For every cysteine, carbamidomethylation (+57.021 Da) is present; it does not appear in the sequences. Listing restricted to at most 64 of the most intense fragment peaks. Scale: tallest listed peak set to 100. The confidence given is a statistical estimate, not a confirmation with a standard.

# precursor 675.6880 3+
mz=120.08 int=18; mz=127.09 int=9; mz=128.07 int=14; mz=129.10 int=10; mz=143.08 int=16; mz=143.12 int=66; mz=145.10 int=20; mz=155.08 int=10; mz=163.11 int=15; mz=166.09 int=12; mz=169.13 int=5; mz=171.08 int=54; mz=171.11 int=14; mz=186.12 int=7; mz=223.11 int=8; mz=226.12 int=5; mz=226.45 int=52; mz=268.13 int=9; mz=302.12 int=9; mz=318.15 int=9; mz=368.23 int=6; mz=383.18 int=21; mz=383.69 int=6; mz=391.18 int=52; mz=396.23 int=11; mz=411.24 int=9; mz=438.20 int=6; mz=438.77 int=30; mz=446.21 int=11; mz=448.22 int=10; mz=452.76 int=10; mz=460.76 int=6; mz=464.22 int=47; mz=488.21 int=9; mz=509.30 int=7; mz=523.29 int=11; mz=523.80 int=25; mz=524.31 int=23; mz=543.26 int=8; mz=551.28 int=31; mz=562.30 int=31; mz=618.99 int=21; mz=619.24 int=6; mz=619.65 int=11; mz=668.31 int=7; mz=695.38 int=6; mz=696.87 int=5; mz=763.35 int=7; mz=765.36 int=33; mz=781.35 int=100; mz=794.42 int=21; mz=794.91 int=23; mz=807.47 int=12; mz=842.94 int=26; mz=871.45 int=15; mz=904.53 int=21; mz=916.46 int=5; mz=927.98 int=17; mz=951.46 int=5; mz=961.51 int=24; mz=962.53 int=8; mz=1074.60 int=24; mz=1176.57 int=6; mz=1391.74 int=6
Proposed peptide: GLP[Oxidation]GPP[Oxidation]GIKGPAGIP[Oxidation]GFP[Oxidation]GM[Oxidation]K 75%
Peak labels: 781.35 y7 | 143.12 a2 | 391.18 y7^2+ | 464.22 y4 | 551.28 b6 | 842.94 y17^2+ | 1074.60 b12 | 794.91 y16^2+ iso1 | 618.99 y19^3+ | 794.42 y16^2+ | 120.08 Imm-F | 927.98 y19^2+ | 871.45 y18^2+ | 171.11 b2 | 446.21 y4-H2O | 523.29 a6 | 129.10 y1-H2O | 268.13 internal P[Oxidation]GP | 488.21 internal P[Oxidation]GFP[Oxidation]G | 318.15 internal P[Oxidation]GF | 668.31 y6 | 1176.57 y12 | 438.20 internal P[Oxidation]GPP[Oxidation]G | 951.46 y9 | 226.12 internal GPA

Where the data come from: The sample derives from Homo sapiens. Peptides were generated by digestion with trypsin. MS used: Orbitrap Exploris 480.